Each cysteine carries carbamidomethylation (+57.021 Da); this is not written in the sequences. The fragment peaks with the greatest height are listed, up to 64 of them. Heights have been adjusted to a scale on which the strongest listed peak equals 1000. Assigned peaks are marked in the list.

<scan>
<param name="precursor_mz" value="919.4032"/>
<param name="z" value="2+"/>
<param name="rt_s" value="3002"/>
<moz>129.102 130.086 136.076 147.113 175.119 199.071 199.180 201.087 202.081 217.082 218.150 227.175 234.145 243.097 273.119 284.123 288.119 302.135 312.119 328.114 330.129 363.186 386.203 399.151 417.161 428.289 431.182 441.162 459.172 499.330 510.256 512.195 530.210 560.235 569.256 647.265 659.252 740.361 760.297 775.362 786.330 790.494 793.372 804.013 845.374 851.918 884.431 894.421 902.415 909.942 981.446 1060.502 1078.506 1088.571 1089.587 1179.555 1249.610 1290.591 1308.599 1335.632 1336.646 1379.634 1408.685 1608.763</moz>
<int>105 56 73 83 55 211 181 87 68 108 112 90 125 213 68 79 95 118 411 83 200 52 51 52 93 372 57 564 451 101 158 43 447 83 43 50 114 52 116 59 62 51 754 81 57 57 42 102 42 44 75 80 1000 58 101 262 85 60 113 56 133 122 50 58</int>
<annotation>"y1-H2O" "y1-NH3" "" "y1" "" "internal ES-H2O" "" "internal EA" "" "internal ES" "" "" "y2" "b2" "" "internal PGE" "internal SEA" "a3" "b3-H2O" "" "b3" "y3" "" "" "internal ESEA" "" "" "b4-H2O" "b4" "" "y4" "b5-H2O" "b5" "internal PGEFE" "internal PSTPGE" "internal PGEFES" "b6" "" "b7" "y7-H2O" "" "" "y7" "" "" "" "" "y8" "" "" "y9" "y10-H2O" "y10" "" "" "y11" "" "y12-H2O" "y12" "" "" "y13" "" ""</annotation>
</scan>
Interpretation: [+42.0106]-AESEAETPSTPGEFESK [0.99]
Chemical formula: C77H116N18O34; Share of listed intensity explained: 74%; Bonds covered: 13 of 16; Source protein: Sulfotransferase 4A1 (SULT4A1, Q9BR01); Residues: 2-18; Taxon: Homo sapiens; Precursor neutral mass: 1836.792 Da; Order taken from the database: A1-E2, P11-E13

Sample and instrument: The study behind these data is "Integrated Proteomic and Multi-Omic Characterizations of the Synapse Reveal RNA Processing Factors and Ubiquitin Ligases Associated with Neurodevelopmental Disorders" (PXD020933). Species in the dataset: Homo sapiens and Mus musculus. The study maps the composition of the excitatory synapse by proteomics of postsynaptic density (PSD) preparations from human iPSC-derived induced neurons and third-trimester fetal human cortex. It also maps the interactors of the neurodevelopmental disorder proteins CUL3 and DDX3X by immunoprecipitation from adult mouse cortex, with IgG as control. The proteins had been digested by trypsin. The instrument was Q Exactive, and the fragmentation method was HCD.